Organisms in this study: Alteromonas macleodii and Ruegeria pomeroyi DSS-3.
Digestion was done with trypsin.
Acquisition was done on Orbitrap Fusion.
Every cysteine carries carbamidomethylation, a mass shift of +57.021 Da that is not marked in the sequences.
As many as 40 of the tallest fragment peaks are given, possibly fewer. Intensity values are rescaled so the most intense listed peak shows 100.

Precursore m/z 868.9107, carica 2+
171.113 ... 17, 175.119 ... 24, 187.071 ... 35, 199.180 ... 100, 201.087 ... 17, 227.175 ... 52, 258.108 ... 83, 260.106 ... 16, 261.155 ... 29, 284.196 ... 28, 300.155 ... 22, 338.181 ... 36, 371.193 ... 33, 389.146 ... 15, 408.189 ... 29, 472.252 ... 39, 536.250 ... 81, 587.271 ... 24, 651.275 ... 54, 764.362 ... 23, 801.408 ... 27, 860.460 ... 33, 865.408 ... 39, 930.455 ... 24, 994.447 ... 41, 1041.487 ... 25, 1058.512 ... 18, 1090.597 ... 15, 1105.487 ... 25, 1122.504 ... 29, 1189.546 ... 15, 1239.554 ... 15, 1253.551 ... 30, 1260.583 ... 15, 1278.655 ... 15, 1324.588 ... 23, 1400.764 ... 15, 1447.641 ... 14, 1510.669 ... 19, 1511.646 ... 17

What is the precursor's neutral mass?
M = (m/z − 1.00728) × 2 = 1735.807 Da.

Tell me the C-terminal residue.
Lysine, written K.

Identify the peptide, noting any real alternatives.
1. LLGEAMQETIDGAM[Oxidation]NK (confidence 99%)

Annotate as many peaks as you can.
261.155 = y2, 408.189 = y3, 536.250 = y5, 651.275 = y6, 764.362 = y7, 865.408 = y8, 994.447 = y9, 1122.504 = y10, 1253.551 = y11, 1324.588 = y12, 1510.669 = y14, 227.175 = b2, 284.196 = b3, 472.252 = y5-CH4SO, 801.408 = y8-CH4SO, 930.455 = y9-CH4SO, 1058.512 = y10-CH4SO, 1105.487 = y10-NH3, 1189.546 = y11-CH4SO, 1260.583 = y12-CH4SO, 199.180 = a2, 171.113 = internal LG, 187.071 = internal GE, 201.087 = internal EA, 258.108 = internal QE, 260.106 = internal MQ, 300.155 = internal LGE, 371.193 = internal LGEA, 389.146 = internal MQE

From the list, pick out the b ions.
b2 and b3.